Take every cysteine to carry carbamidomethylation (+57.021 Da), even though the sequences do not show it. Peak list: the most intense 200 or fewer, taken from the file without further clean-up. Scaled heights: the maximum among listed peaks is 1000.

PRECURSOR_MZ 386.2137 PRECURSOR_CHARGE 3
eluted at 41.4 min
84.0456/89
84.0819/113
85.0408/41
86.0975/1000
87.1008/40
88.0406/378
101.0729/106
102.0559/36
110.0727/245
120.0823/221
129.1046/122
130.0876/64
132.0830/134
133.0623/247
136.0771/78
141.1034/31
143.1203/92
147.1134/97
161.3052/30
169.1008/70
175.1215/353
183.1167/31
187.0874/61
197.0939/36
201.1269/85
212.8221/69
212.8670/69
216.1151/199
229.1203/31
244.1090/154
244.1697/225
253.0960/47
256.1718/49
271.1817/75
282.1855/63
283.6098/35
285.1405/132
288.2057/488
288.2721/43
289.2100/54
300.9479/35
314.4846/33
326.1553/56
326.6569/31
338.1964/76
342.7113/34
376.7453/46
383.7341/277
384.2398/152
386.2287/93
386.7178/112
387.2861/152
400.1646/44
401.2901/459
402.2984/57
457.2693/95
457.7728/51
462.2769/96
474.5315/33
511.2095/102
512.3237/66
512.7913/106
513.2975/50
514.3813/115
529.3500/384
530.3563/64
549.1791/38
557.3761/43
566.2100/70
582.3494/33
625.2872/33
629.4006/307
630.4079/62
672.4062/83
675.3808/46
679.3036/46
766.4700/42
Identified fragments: 175.1215 y1 +R; 288.2057 y2 +I; 401.2901 y3 +L; 514.3813 y4 +I; 629.4006 y5 +D; 766.4700 y6 +H; 383.7341 y6 2+; 457.2693 y7 2+ +F; 271.1817 y2-NH3; 512.7913 y8-NH3 2+; 88.0406 a1; 201.1269 internal DI-CO; 229.1203 internal DI; 253.0960 internal HD; 400.1646 internal FHD; 84.0456 imm Q-NH3; 86.0975 imm L/I; 101.0729 imm Q; 110.0727 imm H; 120.0823 imm F; 87.1008 imm L/I isotope; 289.2100 y2 isotope; 384.2398 y6 2+ isotope; 457.7728 y7 2+ isotope; 513.2975 y8-NH3 2+ isotope; 630.4079 y5 isotope
Proposed peptide: DQFHDILIR 0.99
PTMs: none | Calculated mass: 1155.6037 Da | Mass error: +13.5 ppm | Explained intensity: 54% | Bonds covered: 7 of 8 | Organism: Homo sapiens | Precursor neutral mass: 1155.619 Da

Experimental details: Species of origin: Homo sapiens. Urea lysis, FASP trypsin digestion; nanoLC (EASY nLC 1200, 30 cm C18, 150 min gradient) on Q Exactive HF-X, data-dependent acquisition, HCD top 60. Proteins were subjected to digestion with trypsin. The data were collected using HCD fragmentation.